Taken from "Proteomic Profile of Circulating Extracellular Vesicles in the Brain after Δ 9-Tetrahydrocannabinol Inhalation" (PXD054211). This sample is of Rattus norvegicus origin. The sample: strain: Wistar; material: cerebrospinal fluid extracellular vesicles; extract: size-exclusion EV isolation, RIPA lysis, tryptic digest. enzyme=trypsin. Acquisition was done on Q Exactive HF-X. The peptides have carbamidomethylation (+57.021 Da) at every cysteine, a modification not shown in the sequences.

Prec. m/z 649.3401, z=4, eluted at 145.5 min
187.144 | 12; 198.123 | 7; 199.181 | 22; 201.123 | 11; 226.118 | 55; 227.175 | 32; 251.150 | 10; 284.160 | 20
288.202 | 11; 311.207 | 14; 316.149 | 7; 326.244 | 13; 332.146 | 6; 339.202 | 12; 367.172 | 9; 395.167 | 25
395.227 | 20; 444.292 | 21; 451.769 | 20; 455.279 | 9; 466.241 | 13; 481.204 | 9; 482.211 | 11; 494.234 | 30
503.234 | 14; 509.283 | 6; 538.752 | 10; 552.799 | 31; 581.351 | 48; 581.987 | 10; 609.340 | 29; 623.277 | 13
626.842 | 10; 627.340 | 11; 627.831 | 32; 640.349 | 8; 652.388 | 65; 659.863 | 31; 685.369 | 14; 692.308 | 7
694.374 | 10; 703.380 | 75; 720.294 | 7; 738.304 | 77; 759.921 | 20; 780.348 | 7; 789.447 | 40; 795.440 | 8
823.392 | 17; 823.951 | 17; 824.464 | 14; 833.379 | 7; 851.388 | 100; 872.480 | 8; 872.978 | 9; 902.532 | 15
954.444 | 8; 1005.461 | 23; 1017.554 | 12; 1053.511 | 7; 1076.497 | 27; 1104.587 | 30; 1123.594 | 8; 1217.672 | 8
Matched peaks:
mz,ion
851.388,b8
738.304,b7
703.380,y12^2
652.388,y5
226.118,PGA internal
581.351,y4
789.447,y6
552.799,y9^2
659.863,y11^2
494.234,b5
1104.587,y9
609.340,y10^2
1076.497,b11
395.167,b4
1005.461,b10
444.292,y3
451.769,y7^2
759.921,y13^2
395.227,y6^2
823.951,y15^2
823.392,a8
902.532,y7
503.234,b10^2
466.241,a5
623.277,b6
1017.554,y8
339.202,LPGA internal
288.202,y2
201.123,LS internal
581.987,y16^3
251.150,LH internal
694.374,y12-H2O^2
538.752,b11^2
367.172,a4
481.204,DHVE internal
872.978,y16^2 iso1
795.440,y14^2
1217.672,y10
872.480,y16^2
720.294,b7-H2O
833.379,b8-H2O
316.149,LSD internal
509.283,y8^2
Top candidate: AADHVEDLPGALSTLSDLHAHK[Formyl]LR - fairly confident, 90%
PTMs: formylation on K22; Molecular formula: C112H180N34O37; Monoisotopic mass: 2593.3249 Da; Backbone bonds with an ion: 19 of 23